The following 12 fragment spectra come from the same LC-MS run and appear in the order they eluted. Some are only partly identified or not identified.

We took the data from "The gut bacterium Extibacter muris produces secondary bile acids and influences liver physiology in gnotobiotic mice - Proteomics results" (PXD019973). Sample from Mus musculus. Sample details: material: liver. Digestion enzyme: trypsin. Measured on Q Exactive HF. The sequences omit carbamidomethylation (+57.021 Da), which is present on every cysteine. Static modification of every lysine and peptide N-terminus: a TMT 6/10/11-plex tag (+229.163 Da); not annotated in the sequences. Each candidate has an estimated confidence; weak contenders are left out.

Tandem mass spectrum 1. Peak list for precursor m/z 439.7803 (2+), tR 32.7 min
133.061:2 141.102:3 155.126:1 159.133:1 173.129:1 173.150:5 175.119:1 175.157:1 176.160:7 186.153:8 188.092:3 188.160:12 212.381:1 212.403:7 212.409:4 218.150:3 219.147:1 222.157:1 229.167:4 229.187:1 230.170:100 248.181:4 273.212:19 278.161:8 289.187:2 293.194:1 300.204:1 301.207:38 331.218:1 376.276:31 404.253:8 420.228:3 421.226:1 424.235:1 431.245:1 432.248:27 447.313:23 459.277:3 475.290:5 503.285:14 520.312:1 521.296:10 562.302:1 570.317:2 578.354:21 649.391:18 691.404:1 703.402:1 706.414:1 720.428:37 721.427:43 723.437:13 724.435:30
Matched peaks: nothing assigned
Candidate peptides: not identified

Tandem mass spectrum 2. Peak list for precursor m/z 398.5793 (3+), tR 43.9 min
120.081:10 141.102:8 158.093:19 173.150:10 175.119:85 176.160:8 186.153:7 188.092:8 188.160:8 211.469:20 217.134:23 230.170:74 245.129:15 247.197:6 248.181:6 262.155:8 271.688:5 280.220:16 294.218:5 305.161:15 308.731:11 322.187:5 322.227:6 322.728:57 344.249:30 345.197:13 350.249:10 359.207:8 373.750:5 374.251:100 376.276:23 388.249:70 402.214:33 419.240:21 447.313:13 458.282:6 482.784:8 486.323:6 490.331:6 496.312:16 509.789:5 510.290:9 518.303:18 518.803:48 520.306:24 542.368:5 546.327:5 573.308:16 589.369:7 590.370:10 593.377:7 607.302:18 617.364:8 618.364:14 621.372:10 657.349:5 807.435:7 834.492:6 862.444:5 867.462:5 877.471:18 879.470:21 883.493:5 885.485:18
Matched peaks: nothing assigned
Candidate peptides: unidentified

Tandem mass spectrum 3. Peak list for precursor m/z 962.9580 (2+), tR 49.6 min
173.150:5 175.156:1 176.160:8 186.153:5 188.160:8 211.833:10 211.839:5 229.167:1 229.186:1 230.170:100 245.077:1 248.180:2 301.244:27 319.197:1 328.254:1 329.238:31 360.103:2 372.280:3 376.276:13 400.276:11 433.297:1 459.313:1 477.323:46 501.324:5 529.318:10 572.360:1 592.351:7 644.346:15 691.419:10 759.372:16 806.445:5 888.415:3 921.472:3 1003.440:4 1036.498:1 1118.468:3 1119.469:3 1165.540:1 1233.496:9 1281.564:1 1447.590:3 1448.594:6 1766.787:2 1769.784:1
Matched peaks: nothing assigned
Candidate peptides: not identified

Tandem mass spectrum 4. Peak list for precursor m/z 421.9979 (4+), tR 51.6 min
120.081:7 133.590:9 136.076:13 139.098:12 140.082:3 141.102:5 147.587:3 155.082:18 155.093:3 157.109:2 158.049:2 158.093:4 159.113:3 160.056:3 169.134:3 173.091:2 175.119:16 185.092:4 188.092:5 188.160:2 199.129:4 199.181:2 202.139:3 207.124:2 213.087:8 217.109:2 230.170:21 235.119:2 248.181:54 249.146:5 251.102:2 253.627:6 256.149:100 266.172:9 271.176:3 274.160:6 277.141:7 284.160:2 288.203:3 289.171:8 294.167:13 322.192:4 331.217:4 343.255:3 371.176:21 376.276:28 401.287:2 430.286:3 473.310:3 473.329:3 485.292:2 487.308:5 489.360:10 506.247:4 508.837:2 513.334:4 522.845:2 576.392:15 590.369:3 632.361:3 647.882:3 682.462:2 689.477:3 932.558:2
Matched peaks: nothing assigned
Candidate peptides: unassigned

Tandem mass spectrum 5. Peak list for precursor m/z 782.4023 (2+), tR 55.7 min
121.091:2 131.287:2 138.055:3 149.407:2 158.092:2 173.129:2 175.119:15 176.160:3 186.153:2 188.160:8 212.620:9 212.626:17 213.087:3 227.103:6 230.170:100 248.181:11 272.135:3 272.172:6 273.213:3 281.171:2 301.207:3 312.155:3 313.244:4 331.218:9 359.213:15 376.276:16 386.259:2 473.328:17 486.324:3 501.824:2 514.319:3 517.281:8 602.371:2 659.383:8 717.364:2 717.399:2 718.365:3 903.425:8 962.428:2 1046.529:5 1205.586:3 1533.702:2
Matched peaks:
376.28: y1 +K
473.33: y2 +P
602.37: y3 +E
717.40: y4 +D
1205.59: y8
359.21: b1 +E
962.43: b6
331.22: a1
230.17: whole tag
Candidate peptides: {"EPEFDDEPK": 0.80}

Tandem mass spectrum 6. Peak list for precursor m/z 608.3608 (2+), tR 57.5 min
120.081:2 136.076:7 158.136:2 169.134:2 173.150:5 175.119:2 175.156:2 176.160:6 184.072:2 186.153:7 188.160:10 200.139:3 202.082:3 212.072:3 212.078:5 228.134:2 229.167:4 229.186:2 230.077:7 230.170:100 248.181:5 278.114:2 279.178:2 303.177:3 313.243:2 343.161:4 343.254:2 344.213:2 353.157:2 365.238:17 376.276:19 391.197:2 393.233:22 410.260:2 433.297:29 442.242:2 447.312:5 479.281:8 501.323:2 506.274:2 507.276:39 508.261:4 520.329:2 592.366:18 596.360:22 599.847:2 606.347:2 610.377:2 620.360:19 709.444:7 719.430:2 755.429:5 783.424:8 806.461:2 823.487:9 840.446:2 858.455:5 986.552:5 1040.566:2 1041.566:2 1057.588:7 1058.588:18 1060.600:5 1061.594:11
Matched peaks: nothing assigned
Candidate peptides: none found

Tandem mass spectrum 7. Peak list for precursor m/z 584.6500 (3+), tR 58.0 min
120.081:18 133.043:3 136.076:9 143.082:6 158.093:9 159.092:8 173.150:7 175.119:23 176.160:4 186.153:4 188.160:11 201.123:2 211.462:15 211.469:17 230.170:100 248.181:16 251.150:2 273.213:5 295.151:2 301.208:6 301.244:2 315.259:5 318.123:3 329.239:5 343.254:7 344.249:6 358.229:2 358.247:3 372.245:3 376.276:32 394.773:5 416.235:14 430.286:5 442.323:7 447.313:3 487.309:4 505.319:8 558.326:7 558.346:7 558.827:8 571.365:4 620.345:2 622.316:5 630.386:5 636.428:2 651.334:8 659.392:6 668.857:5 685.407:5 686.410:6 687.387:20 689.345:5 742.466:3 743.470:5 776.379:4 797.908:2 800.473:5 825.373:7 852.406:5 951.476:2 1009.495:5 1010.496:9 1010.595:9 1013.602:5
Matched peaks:
376.28: y1 +K
505.32: y2 +E
620.35: y3 +D
668.86: y9^2
301.21: b1 +A
416.24: b2 +D
689.35: b4 +WS
776.38: b5 +S
487.31: y2-18
273.21: a1
159.09: imm(W)
230.17: whole tag
Candidate peptides: {"ADWSSLSRDEK": 0.95}
Modified residues: only the fixed ones | Chemical formula: C70[13C]8H124N18[15N]2O25 | Theoretical neutral mass: 1750.9256 Da | Cleavages seen: 7 of 10 | Species: Mus musculus

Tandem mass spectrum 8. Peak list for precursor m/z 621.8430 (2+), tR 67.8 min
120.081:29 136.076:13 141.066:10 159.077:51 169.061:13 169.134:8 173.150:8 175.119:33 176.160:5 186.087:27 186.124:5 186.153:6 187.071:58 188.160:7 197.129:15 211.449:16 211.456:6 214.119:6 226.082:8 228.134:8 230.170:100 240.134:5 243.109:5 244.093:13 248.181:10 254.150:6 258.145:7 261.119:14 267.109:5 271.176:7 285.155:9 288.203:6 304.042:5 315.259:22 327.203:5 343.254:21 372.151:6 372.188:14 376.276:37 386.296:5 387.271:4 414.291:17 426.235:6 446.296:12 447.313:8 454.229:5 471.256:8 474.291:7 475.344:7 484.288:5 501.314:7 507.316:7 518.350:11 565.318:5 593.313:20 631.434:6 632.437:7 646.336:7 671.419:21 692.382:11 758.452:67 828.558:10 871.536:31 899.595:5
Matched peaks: nothing assigned
Candidate peptides: unassigned

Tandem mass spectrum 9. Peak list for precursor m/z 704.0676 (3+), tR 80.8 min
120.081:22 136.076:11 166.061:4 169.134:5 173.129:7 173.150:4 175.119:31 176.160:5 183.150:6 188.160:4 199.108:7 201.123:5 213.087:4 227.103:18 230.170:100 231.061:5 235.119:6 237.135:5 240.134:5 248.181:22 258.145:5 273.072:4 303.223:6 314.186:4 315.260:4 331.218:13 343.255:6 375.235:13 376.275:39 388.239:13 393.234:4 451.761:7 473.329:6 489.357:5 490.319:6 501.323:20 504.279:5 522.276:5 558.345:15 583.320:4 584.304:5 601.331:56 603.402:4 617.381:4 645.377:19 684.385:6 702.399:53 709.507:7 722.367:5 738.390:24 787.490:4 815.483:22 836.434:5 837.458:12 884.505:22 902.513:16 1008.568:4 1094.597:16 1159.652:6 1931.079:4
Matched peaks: nothing assigned
Candidate peptides: unknown

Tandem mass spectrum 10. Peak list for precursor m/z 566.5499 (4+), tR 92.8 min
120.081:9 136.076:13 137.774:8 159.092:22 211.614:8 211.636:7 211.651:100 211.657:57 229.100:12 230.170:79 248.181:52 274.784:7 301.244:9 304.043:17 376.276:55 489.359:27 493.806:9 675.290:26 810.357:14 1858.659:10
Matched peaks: nothing assigned
Candidate peptides: no peptide assigned

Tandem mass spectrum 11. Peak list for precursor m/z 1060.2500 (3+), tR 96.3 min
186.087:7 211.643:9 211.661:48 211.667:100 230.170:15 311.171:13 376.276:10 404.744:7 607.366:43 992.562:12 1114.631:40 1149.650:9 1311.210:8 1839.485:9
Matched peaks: nothing assigned
Candidate peptides: unassigned

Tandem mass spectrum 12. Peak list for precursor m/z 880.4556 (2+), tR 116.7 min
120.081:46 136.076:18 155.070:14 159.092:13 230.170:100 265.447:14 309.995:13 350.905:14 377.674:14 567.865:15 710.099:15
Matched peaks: nothing assigned
Candidate peptides: unknown